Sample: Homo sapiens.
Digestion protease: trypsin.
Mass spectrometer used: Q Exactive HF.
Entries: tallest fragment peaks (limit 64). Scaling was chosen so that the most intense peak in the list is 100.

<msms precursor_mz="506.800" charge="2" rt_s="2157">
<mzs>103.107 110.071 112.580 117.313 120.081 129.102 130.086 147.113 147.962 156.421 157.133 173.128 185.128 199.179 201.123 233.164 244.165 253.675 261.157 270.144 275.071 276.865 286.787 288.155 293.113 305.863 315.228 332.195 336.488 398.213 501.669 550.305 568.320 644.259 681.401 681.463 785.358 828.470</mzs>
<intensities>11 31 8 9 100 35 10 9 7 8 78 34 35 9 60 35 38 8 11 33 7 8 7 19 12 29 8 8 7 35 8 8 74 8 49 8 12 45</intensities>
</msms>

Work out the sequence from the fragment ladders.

At charge 2+, a precursor m/z of 506.800 gives a neutral mass of 1011.585 Da.

y series from the C-terminal end, starting value H2O + H+ (19.018):
y1 147.113: +128.095 = K
y? 261.157: +114.044 = tentatively N, or G + G
y? 398.213: +137.056 = H
y? 568.320: +170.107 = possibly A + V, or G + L/I (order not shown)
y? 681.401: +113.081 = L/I
y? 828.470: +147.069 = F
Taking the last y ion from MH+ leaves 184.12 = possibly A + L/I (order not shown)

b ladder, starting at 1.007 for a proton, read from the N-terminus:
b2 185.128: +184.121 = possibly A + L/I (order not shown)
b3 332.195: +147.067 = F

Partial sequence: {184.121}FL{170.107}H{114.044}K. Leu and Ile weigh the same, so both are written L.

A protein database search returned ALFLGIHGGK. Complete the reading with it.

The gap of 184.121 is AL, calculated 184.121.
The gap of 170.107 is GI, calculated 170.106.
The gap of 114.044 is GG, calculated 114.043.
Calculated mass 1011.587 Da; observed 1011.585 Da.

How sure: 0.99
Labelled peaks: 147.11 (y1) | 261.16 (y3) | 398.21 (y4) | 568.32 (y6) | 681.40 (y7) | 828.47 (y8) | 185.13 (b2) | 332.20 (b3) | 129.10 (y1-H2O) | 130.09 (y1-NH3) | 157.13 (a2) | 110.07 (immonium H) | 120.08 (immonium F)